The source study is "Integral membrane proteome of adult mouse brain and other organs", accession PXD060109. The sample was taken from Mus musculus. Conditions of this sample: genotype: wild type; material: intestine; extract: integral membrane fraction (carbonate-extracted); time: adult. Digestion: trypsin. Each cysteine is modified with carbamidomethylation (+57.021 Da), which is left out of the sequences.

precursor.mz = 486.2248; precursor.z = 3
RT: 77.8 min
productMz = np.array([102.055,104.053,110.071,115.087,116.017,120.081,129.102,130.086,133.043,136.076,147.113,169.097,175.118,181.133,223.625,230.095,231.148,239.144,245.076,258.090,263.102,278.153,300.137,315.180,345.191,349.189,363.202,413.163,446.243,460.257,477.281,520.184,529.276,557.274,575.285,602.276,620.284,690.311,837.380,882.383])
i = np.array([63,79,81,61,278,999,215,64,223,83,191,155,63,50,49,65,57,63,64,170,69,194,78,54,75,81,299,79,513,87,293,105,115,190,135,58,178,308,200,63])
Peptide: KSFPCFDEPAMK (99%)
Formula: C65H97N15O19S2; Precursor error: -0.1 ppm; Explained intensity: 80%; Bond coverage: 9 of 11; Order taken from the database: K1-F3
Fragment matches:
imm(E): 102.055
imm(M): 104.053
imm(F): 120.081
y1-H2O: 129.102
y1-NH3: 130.086
imm(C(cam)): 133.043
y1: 147.113
internal-PA: 169.097
y4^2: 223.625
internal-PC-CO: 230.095
internal-DE: 245.076
internal-PC: 258.090
internal-FD: 263.102
y2: 278.153
internal-PAM: 300.137
b3-H2O: 345.191
y3: 349.189
b3: 363.202
y4: 446.243
b4: 460.257
internal-PCFD: 520.184
y5-H2O: 557.274
y5: 575.285
b5-H2O: 602.276
b5: 620.284
y6: 690.311
y7: 837.380
b7: 882.383